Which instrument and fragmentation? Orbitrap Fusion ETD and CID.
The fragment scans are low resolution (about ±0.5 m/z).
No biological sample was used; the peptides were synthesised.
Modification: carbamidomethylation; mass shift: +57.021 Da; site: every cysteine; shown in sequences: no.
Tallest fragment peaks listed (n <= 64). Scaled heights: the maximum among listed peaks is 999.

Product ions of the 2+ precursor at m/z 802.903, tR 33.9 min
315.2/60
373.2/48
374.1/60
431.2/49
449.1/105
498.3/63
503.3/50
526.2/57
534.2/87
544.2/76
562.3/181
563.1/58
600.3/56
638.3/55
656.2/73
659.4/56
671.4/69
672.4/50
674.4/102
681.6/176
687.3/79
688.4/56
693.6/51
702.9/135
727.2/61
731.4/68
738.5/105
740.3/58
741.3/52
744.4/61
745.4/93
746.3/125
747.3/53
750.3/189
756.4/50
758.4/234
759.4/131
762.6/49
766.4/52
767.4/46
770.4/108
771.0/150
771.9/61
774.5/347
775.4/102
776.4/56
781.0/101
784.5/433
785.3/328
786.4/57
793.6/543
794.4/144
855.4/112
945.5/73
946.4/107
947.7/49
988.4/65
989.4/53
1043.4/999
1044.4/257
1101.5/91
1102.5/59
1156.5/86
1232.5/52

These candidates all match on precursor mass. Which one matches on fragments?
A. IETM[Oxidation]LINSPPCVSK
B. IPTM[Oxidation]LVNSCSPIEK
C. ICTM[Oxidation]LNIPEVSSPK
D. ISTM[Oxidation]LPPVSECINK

Selected: D, ISTM[Oxidation]LPPVSECINK.

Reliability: 99%
What each peak is: 374.1 = y3, 534.2 = y4, 750.3 = y6, 946.4 = y8, 1043.4 = y9, 1156.5 = y10, 702.9 = y12^2, 746.3 = y13^2, 449.1 = b4, 562.3 = b5, 659.4 = b6, 756.4 = b7, 855.4 = b8, 431.2 = b4-H2O, 544.2 = b5-H2O, 793.6 = precursor-H2O^2, 563.1 = b5 isotope, 1044.4 = y9 isotope